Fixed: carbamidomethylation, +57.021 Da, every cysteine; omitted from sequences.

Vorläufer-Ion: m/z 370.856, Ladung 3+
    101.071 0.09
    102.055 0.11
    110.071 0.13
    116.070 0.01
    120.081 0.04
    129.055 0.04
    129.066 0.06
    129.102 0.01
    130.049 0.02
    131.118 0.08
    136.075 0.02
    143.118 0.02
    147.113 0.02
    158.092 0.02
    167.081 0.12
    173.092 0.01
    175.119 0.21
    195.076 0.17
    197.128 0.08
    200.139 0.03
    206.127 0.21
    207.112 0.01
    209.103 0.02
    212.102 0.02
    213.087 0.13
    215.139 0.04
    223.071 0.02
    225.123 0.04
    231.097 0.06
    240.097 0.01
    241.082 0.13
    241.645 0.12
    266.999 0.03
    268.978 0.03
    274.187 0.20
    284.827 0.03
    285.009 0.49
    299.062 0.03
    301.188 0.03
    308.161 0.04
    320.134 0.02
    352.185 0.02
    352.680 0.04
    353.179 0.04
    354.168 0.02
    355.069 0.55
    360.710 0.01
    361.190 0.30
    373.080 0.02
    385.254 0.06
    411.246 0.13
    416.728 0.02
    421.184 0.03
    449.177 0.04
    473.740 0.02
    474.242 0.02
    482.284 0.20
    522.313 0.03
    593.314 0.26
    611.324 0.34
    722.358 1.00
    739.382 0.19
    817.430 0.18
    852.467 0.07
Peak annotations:
* 101.071 = imm. Q
* 102.055 = a1
* 110.071 = imm. H
* 158.092 = y1-NH3
* 175.119 = y1
* 206.127 = y3^2
* 209.103 = int AH
* 231.097 = a2
* 241.082 = b2-H2O
* 241.645 = y4^2
* 274.187 = y2
* 284.827 = y7^3
* 354.168 = b3-H2O
* 361.190 = y6-H2O^2
* 411.246 = y3
* 482.284 = y4
* 593.314 = y5-H2O
* 611.324 = y5
* 722.358 = y6-NH3
* 739.382 = y6
* 852.467 = y7
Proposed sequence: EELQEAHVR
Reliability: high, 99%
PTMs: none | Calculated mass: 1109.5465 Da | Matched intensity: 58% | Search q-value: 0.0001 | Protein match: Lamin-B2 (lmnb2, B3DFN3) | Protein positions: 285-293 | Species: Danio rerio | Observed mass: 1109.546 Da | Residues whose order the peaks leave open: none

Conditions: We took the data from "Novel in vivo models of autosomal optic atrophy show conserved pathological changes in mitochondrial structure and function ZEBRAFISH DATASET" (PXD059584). Sample from Danio rerio. Sample details: material: larval heads. Protease used: trypsin. Spectra from Q Exactive. Charge deconvolution was applied to those fragments whose charge was readable.